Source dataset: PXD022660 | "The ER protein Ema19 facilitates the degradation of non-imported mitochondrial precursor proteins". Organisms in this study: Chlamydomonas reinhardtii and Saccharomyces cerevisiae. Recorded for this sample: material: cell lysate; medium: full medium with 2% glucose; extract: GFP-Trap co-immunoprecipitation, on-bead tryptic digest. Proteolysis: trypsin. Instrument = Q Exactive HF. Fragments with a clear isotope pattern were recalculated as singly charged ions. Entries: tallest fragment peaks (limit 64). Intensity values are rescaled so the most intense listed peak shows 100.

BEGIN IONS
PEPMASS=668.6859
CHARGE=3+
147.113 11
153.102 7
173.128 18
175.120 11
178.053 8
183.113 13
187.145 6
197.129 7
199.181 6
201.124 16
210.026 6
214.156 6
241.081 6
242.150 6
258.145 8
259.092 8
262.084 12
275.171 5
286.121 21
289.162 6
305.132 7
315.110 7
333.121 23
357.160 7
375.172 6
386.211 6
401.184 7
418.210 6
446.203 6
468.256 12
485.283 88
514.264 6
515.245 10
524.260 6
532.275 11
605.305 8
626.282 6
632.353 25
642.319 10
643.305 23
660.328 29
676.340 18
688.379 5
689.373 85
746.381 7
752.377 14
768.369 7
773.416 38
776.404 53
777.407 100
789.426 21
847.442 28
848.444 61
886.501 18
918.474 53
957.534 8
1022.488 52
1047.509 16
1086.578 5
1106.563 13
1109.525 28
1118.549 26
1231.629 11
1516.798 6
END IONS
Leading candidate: KFSQNAIEEALIQQEQK [secure, 99%]
Mods: none | Bonds covered: 11 of 16 | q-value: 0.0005 | Organism: Saccharomyces cerevisiae
Ion assignments:
- y1, 147.11
- y2-NH3, 258.15
- y2, 275.17
- y4-H2O, 514.26
- y4-NH3, 515.25
- b9²⁺, 524.26
- y4, 532.28
- b5, 605.31
- y5-H2O, 642.32
- y5-NH3, 643.31
- y5, 660.33
- b6, 676.34
- y6, 773.42
- b7, 789.43
- y7, 886.50
- b8, 918.47
- y8, 957.53
- b9, 1047.51
- y9, 1086.58
- b10, 1118.55
- b11, 1231.63